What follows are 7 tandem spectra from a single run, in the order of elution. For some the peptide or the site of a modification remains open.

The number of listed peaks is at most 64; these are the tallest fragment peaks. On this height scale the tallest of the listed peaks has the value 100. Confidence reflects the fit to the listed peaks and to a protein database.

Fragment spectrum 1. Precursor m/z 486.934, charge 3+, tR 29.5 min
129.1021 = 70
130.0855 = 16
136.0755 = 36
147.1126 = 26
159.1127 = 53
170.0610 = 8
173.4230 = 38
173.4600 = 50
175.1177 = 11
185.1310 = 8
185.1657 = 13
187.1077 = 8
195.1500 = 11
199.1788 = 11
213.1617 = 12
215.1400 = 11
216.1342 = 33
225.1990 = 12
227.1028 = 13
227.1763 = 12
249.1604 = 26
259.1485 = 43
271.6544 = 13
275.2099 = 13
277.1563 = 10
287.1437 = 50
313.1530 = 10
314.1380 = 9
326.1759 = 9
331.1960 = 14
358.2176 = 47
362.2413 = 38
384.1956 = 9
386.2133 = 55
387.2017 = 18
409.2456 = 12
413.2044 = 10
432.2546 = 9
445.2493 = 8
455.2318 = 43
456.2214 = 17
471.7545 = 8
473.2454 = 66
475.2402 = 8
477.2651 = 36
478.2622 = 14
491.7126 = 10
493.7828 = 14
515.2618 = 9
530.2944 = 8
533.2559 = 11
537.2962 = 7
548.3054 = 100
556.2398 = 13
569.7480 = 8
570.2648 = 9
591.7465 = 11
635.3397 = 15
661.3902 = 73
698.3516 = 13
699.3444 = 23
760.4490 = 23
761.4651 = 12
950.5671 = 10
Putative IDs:
1. (+26)-M(ox)LVSPEVLADSKK - 0.85
Observed mass: 1457.780 Da
Assigned peaks:
129.1021 = 70 [y1-H2O]
130.0855 = 16 [y1-NH3]
136.0755 = 36 [?]
147.1126 = 26 [y1]
159.1127 = 53 [internal VS-CO]
170.0610 = 8 [?]
173.4230 = 38 [?]
173.4600 = 50 [?]
175.1177 = 11 [?]
185.1310 = 8 [internal LA]
185.1657 = 13 [internal LV-CO]
187.1077 = 8 [internal VS]
195.1500 = 11 [?]
199.1788 = 11 [?]
213.1617 = 12 [internal LV]
215.1400 = 11 [?]
216.1342 = 33 [internal SK]
225.1990 = 12 [?]
227.1028 = 13 [internal PE]
227.1763 = 12 [?]
249.1604 = 26 [?]
259.1485 = 43 [a2]
271.6544 = 13 [?]
275.2099 = 13 [y2]
277.1563 = 10 [?]
287.1437 = 50 [b2]
313.1530 = 10 [?]
314.1380 = 9 [internal SPE]
326.1759 = 9 [?]
331.1960 = 14 [y6^2]
358.2176 = 47 [a3]
362.2413 = 38 [y3]
384.1956 = 9 [?]
386.2133 = 55 [b3]
387.2017 = 18 [?]
409.2456 = 12 [b4-CH4SO]
413.2044 = 10 [internal VSPE]
432.2546 = 9 [?]
445.2493 = 8 [y8^2]
455.2318 = 43 [b4-H2O]
456.2214 = 17 [?]
471.7545 = 8 [?]
473.2454 = 66 [b4]
475.2402 = 8 [?]
477.2651 = 36 [y4]
478.2622 = 14 [?]
491.7126 = 10 [?]
493.7828 = 14 [y9^2]
515.2618 = 9 [?]
530.2944 = 8 [y5-H2O]
533.2559 = 11 [?]
537.2962 = 7 [y10^2]
548.3054 = 100 [y5]
556.2398 = 13 [?]
569.7480 = 8 [?]
570.2648 = 9 [?]
591.7465 = 11 [?]
635.3397 = 15 [b6-CH4SO]
661.3902 = 73 [y6]
698.3516 = 13 [?]
699.3444 = 23 [b6]
760.4490 = 23 [y7]
761.4651 = 12 [?]
950.5671 = 10 [?]

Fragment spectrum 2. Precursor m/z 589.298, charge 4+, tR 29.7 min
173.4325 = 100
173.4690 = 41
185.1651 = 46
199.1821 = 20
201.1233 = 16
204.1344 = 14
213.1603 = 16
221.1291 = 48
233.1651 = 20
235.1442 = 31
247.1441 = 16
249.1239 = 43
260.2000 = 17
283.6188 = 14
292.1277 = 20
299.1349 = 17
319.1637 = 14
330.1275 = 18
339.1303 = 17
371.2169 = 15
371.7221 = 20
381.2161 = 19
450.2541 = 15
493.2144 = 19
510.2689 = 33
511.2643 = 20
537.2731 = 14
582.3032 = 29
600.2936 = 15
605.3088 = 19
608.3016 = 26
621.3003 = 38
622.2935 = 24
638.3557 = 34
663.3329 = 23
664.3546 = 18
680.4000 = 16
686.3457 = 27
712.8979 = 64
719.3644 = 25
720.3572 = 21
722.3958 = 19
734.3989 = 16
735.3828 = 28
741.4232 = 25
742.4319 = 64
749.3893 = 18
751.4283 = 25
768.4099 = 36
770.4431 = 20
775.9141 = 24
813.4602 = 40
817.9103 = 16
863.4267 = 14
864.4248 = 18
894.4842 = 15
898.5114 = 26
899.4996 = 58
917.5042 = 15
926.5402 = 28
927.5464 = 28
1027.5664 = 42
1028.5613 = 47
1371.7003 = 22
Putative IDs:
1. EKDNNQAEPSNVKEFISYLK with an M+1 precursor - 0.40
Observed mass: 2353.163 Da (M+1 peak)
Assigned peaks:
173.4325 = 100 [?]
173.4690 = 41 [?]
185.1651 = 46 [?]
199.1821 = 20 [?]
201.1233 = 16 [?]
204.1344 = 14 [?]
213.1603 = 16 [?]
221.1291 = 48 [?]
233.1651 = 20 [?]
235.1442 = 31 [?]
247.1441 = 16 [?]
249.1239 = 43 [?]
260.2000 = 17 [y2]
283.6188 = 14 [?]
292.1277 = 20 [b5-H2O^2]
299.1349 = 17 [?]
319.1637 = 14 [?]
330.1275 = 18 [?]
339.1303 = 17 [?]
371.2169 = 15 [?]
371.7221 = 20 [?]
381.2161 = 19 [?]
450.2541 = 15 [y7^2]
493.2144 = 19 [?]
510.2689 = 33 [?]
511.2643 = 20 [?]
537.2731 = 14 [?]
582.3032 = 29 [?]
600.2936 = 15 [?]
605.3088 = 19 [?]
608.3016 = 26 [?]
621.3003 = 38 [?]
622.2935 = 24 [?]
638.3557 = 34 [?]
663.3329 = 23 [?]
664.3546 = 18 [y11^2]
680.4000 = 16 [?]
686.3457 = 27 [?]
712.8979 = 64 [y12^2]
719.3644 = 25 [?]
720.3572 = 21 [?]
722.3958 = 19 [?]
734.3989 = 16 [?]
735.3828 = 28 [?]
741.4232 = 25 [?]
742.4319 = 64 [?]
749.3893 = 18 [?]
751.4283 = 25 [?]
768.4099 = 36 [y13-H2O^2]
770.4431 = 20 [y6]
775.9141 = 24 [?]
813.4602 = 40 [?]
817.9103 = 16 [?]
863.4267 = 14 [?]
864.4248 = 18 [?]
894.4842 = 15 [?]
898.5114 = 26 [?]
899.4996 = 58 [y7]
917.5042 = 15 [?]
926.5402 = 28 [?]
927.5464 = 28 [?]
1027.5664 = 42 [y8]
1028.5613 = 47 [y8 M+1]
1371.7003 = 22 [?]

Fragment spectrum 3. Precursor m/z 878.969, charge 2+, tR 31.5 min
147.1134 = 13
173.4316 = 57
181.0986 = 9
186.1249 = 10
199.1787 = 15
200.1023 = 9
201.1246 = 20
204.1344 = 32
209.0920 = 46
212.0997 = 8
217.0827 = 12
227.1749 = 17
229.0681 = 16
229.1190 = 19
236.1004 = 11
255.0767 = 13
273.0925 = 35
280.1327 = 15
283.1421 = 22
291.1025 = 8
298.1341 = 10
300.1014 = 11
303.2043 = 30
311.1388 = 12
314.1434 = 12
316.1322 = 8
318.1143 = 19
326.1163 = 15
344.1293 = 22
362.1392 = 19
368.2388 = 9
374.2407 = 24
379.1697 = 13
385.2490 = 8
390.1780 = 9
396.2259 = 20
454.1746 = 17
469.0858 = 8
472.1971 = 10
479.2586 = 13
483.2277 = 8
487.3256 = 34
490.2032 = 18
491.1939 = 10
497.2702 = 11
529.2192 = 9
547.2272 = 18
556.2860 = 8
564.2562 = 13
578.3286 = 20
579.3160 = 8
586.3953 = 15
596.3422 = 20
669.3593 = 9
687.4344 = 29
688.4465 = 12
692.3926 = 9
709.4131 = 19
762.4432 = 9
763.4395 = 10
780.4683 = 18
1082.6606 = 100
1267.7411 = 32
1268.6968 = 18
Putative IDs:
1. (ac)-M(ox)TAQGQPNAITVLAVGK - 0.85
Observed mass: 1755.923 Da
Assigned peaks:
147.1134 = 13 [y1]
173.4316 = 57 [?]
181.0986 = 9 [?]
186.1249 = 10 [y2-H2O]
199.1787 = 15 [?]
200.1023 = 9 [?]
201.1246 = 20 [?]
204.1344 = 32 [y2]
209.0920 = 46 [?]
212.0997 = 8 [?]
217.0827 = 12 [?]
227.1749 = 17 [?]
229.0681 = 16 [?]
229.1190 = 19 [?]
236.1004 = 11 [?]
255.0767 = 13 [?]
273.0925 = 35 [b2-H2O]
280.1327 = 15 [?]
283.1421 = 22 [internal GQP]
291.1025 = 8 [b2]
298.1341 = 10 [?]
300.1014 = 11 [?]
303.2043 = 30 [y3]
311.1388 = 12 [?]
314.1434 = 12 [?]
316.1322 = 8 [?]
318.1143 = 19 [?]
326.1163 = 15 [?]
344.1293 = 22 [b3-H2O]
362.1392 = 19 [b3]
368.2388 = 9 [?]
374.2407 = 24 [y4]
379.1697 = 13 [?]
385.2490 = 8 [internal AITV]
390.1780 = 9 [?]
396.2259 = 20 [internal PNAI]
454.1746 = 17 [?]
469.0858 = 8 [?]
472.1971 = 10 [?]
479.2586 = 13 [?]
483.2277 = 8 [?]
487.3256 = 34 [y5]
490.2032 = 18 [b4]
491.1939 = 10 [?]
497.2702 = 11 [internal PNAIT]
529.2192 = 9 [?]
547.2272 = 18 [?]
556.2860 = 8 [?]
564.2562 = 13 [?]
578.3286 = 20 [?]
579.3160 = 8 [?]
586.3953 = 15 [y6]
596.3422 = 20 [internal PNAITV]
669.3593 = 9 [?]
687.4344 = 29 [y7]
688.4465 = 12 [?]
692.3926 = 9 [?]
709.4131 = 19 [?]
762.4432 = 9 [?]
763.4395 = 10 [?]
780.4683 = 18 [?]
1082.6606 = 100 [y11]
1267.7411 = 32 [y13]
1268.6968 = 18 [?]

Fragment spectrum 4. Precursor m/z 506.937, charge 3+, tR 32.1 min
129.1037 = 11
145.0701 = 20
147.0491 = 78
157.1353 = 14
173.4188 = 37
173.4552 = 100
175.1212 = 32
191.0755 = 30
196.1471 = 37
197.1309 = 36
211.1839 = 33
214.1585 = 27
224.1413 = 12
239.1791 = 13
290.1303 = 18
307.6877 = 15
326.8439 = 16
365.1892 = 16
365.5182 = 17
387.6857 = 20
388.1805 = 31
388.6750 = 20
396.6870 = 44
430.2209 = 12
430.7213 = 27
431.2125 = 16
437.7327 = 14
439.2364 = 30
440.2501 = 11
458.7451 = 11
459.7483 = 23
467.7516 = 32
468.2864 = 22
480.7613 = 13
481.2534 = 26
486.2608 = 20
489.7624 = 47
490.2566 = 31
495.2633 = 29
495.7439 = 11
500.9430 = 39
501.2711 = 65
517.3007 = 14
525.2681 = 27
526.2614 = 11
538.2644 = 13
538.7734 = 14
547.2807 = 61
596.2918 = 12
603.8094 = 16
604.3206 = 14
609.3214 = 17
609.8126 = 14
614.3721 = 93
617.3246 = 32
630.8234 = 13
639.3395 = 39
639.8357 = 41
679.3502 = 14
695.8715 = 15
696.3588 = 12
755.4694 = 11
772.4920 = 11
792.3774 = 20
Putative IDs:
1. QLAIDVNIPQTLR with a calcium ion in place of two protons (+37.947 Da); the site is not settled - 0.90
Observed mass: 1517.789 Da
Assigned peaks:
129.1037 = 11 [?]
145.0701 = 20 [?]
147.0491 = 78 [?]
157.1353 = 14 [?]
173.4188 = 37 [?]
173.4552 = 100 [?]
175.1212 = 32 [y1]
191.0755 = 30 [?]
196.1471 = 37 [?]
197.1309 = 36 [?]
211.1839 = 33 [?]
214.1585 = 27 [a2]
224.1413 = 12 [b2-H2O]
239.1791 = 13 [?]
290.1303 = 18 [?]
307.6877 = 15 [y5^2]
326.8439 = 16 [?]
365.1892 = 16 [?]
365.5182 = 17 [?]
387.6857 = 20 [?]
388.1805 = 31 [?]
388.6750 = 20 [?]
396.6870 = 44 [?]
430.2209 = 12 [?]
430.7213 = 27 [?]
431.2125 = 16 [?]
437.7327 = 14 [?]
439.2364 = 30 [?]
440.2501 = 11 [?]
458.7451 = 11 [?]
459.7483 = 23 [?]
467.7516 = 32 [?]
468.2864 = 22 [?]
480.7613 = 13 [?]
481.2534 = 26 [?]
486.2608 = 20 [?]
489.7624 = 47 [?]
490.2566 = 31 [?]
495.2633 = 29 [?]
495.7439 = 11 [?]
500.9430 = 39 [p-H2O^3]
501.2711 = 65 [p-NH3^3]
517.3007 = 14 [y4]
525.2681 = 27 [?]
526.2614 = 11 [?]
538.2644 = 13 [y9-H2O^2]
538.7734 = 14 [?]
547.2807 = 61 [y9^2]
596.2918 = 12 [?]
603.8094 = 16 [y10^2]
604.3206 = 14 [?]
609.3214 = 17 [?]
609.8126 = 14 [?]
614.3721 = 93 [y5]
617.3246 = 32 [?]
630.8234 = 13 [y11-NH3^2]
639.3395 = 39 [y11^2]
639.8357 = 41 [y11^2 M+1]
679.3502 = 14 [?]
695.8715 = 15 [y12^2]
696.3588 = 12 [?]
755.4694 = 11 [?]
772.4920 = 11 [?]
792.3774 = 20 [b7]

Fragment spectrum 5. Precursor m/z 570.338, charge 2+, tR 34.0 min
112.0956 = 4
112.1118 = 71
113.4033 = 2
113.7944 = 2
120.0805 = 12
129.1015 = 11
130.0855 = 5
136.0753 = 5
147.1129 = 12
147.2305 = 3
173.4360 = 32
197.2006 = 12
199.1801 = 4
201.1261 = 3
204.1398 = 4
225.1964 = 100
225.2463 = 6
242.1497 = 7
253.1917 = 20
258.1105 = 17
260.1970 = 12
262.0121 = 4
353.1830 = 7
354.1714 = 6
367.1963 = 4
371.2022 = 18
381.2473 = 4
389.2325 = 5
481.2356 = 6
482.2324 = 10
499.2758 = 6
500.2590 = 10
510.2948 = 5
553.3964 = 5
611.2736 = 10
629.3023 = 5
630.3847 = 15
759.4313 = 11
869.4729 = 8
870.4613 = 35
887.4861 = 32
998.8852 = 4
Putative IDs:
1. (+26)-IIQELQELK - 0.80
Observed mass: 1138.661 Da
Assigned peaks:
112.0956 = 4 [?]
112.1118 = 71 [a1]
113.4033 = 2 [?]
113.7944 = 2 [?]
120.0805 = 12 [?]
129.1015 = 11 [y1-H2O]
130.0855 = 5 [y1-NH3]
136.0753 = 5 [?]
147.1129 = 12 [y1]
147.2305 = 3 [?]
173.4360 = 32 [?]
197.2006 = 12 [?]
199.1801 = 4 [?]
201.1261 = 3 [?]
204.1398 = 4 [?]
225.1964 = 100 [a2]
225.2463 = 6 [?]
242.1497 = 7 [internal IQ]
253.1917 = 20 [b2]
258.1105 = 17 [internal QE]
260.1970 = 12 [y2]
262.0121 = 4 [?]
353.1830 = 7 [?]
354.1714 = 6 [?]
367.1963 = 4 [?]
371.2022 = 18 [?]
381.2473 = 4 [b3]
389.2325 = 5 [?]
481.2356 = 6 [?]
482.2324 = 10 [?]
499.2758 = 6 [?]
500.2590 = 10 [?]
510.2948 = 5 [b4]
553.3964 = 5 [?]
611.2736 = 10 [?]
629.3023 = 5 [?]
630.3847 = 15 [y5]
759.4313 = 11 [y6]
869.4729 = 8 [y7-H2O]
870.4613 = 35 [y7-NH3]
887.4861 = 32 [y7]
998.8852 = 4 [?]

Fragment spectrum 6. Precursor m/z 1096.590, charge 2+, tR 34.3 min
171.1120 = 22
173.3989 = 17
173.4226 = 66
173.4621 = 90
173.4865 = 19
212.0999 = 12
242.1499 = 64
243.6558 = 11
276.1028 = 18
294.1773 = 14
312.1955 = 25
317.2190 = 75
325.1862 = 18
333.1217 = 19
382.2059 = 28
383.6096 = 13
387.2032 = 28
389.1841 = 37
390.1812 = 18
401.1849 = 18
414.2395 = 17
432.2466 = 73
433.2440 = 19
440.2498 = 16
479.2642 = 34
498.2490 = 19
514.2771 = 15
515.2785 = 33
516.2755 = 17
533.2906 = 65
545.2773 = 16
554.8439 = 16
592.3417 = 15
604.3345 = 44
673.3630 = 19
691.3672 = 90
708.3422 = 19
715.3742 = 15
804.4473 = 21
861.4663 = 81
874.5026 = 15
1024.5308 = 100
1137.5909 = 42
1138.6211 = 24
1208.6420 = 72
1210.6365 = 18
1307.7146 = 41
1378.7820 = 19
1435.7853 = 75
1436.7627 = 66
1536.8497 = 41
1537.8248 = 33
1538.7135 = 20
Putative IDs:
1. IGAM(ox)GPLTGAVAIYGISATN(deam)GLK - 0.98
Observed mass: 2191.165 Da
Assigned peaks:
171.1120 = 22 [b2]
173.3989 = 17 [?]
173.4226 = 66 [?]
173.4621 = 90 [?]
173.4865 = 19 [?]
212.0999 = 12 [?]
242.1499 = 64 [b3]
243.6558 = 11 [?]
276.1028 = 18 [internal GAM(ox)]
294.1773 = 14 [?]
312.1955 = 25 [?]
317.2190 = 75 [y3]
325.1862 = 18 [b4-CH4SO]
333.1217 = 19 [internal GAM(ox)G]
382.2059 = 28 [b5-CH4SO]
383.6096 = 13 [?]
387.2032 = 28 [?]
389.1841 = 37 [b4]
390.1812 = 18 [?]
401.1849 = 18 [?]
414.2395 = 17 [?]
432.2466 = 73 [y4]
433.2440 = 19 [?]
440.2498 = 16 [internal PLTGA]
479.2642 = 34 [b6-CH4SO]
498.2490 = 19 [?]
514.2771 = 15 [?]
515.2785 = 33 [y5-H2O]
516.2755 = 17 [y5-NH3]
533.2906 = 65 [y5]
545.2773 = 16 [?]
554.8439 = 16 [?]
592.3417 = 15 [b7-CH4SO]
604.3345 = 44 [y6]
673.3630 = 19 [y7-H2O]
691.3672 = 90 [y7]
708.3422 = 19 [?]
715.3742 = 15 [?]
804.4473 = 21 [y8]
861.4663 = 81 [y9]
874.5026 = 15 [?]
1024.5308 = 100 [y10]
1137.5909 = 42 [?]
1138.6211 = 24 [?]
1208.6420 = 72 [y12]
1210.6365 = 18 [?]
1307.7146 = 41 [y13]
1378.7820 = 19 [y14]
1435.7853 = 75 [y15]
1436.7627 = 66 [?]
1536.8497 = 41 [y16]
1537.8248 = 33 [?]
1538.7135 = 20 [?]

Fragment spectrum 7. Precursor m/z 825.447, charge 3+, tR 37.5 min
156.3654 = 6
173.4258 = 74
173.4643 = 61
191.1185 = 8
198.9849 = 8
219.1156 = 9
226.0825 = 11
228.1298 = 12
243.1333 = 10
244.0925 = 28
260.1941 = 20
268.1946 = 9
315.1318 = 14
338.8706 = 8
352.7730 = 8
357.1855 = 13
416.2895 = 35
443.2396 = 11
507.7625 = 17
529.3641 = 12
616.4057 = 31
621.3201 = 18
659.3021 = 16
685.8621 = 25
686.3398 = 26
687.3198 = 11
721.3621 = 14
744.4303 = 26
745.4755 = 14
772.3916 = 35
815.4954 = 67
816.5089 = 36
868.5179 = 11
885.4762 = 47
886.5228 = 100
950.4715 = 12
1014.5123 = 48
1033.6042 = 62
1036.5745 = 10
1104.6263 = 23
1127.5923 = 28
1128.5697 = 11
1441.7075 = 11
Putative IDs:
1. (+26)-LKDM(ox)ELIELNEAFAAQSLGVIK - 0.80
Observed mass: 2473.319 Da
Assigned peaks:
156.3654 = 6 [?]
173.4258 = 74 [?]
173.4643 = 61 [?]
191.1185 = 8 [?]
198.9849 = 8 [?]
219.1156 = 9 [?]
226.0825 = 11 [internal NE-H2O]
228.1298 = 12 [?]
243.1333 = 10 [internal EL]
244.0925 = 28 [internal NE]
260.1941 = 20 [y2]
268.1946 = 9 [?]
315.1318 = 14 [?]
338.8706 = 8 [?]
352.7730 = 8 [?]
357.1855 = 13 [?]
416.2895 = 35 [y4]
443.2396 = 11 [b7^2]
507.7625 = 17 [b8^2]
529.3641 = 12 [y5]
616.4057 = 31 [y6]
621.3201 = 18 [b10^2]
659.3021 = 16 [b5]
685.8621 = 25 [?]
686.3398 = 26 [?]
687.3198 = 11 [?]
721.3621 = 14 [b12^2]
744.4303 = 26 [?]
745.4755 = 14 [?]
772.3916 = 35 [b6]
815.4954 = 67 [y8]
816.5089 = 36 [?]
868.5179 = 11 [y9-H2O]
885.4762 = 47 [b7]
886.5228 = 100 [y9]
950.4715 = 12 [?]
1014.5123 = 48 [b8]
1033.6042 = 62 [y10]
1036.5745 = 10 [?]
1104.6263 = 23 [y11]
1127.5923 = 28 [b9]
1128.5697 = 11 [?]
1441.7075 = 11 [b12]

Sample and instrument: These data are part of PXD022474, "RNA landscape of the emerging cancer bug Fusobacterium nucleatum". Material from Fusobacterium nucleatum subsp. nucleatum ATCC 23726 was analysed. Recorded for this sample: strain: ATCC 23726. Cleavage enzyme: trypsin. Fragmentation: HCD; instrument: Orbitrap Fusion.